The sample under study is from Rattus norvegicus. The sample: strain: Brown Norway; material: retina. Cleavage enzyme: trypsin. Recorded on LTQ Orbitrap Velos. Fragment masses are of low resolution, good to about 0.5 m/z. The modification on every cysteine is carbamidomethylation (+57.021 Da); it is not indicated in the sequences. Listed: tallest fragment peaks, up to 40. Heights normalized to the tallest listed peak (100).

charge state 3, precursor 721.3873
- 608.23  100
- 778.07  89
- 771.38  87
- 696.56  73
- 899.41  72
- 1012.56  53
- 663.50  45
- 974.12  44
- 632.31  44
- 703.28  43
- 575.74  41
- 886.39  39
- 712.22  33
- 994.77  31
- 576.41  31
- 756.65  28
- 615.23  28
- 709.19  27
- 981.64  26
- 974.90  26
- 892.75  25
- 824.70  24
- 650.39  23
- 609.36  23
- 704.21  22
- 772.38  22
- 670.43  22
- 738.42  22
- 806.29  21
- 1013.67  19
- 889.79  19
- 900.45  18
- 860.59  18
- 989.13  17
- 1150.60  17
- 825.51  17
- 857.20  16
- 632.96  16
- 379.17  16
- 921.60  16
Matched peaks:
379.17	y3
608.23	y6
771.38	y7
899.41	y8
1012.56	y9
712.22	y13++
860.59	y16++
1150.60	b11
575.74	b11++
632.31	b12++
696.56	b13++
778.07	b14++
806.29	b15++
857.20	b16++
892.75	b17++
994.77	b19++
663.50	b19+++
609.36	y6 iso1
772.38	y7 iso1
900.45	y8 iso1
1013.67	y9 iso1
Call: SAFHAKPQGLILQYGTAGFR (confidence 0.99)
Modifications: none
Calculated monoisotopic mass: 2161.1433 Da
Precursor error: -1.5 ppm
Share of listed intensity explained: 64%
Backbone bonds with an ion: 10 of 19
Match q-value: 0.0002
Source protein: Phosphoacetylglucosamine mutase (Pgm3, A6I1U8)
Observed mass: 2161.140 Da
Order not shown by the fragments: S1-H4, A5-P7, Q8-I11, G18-F19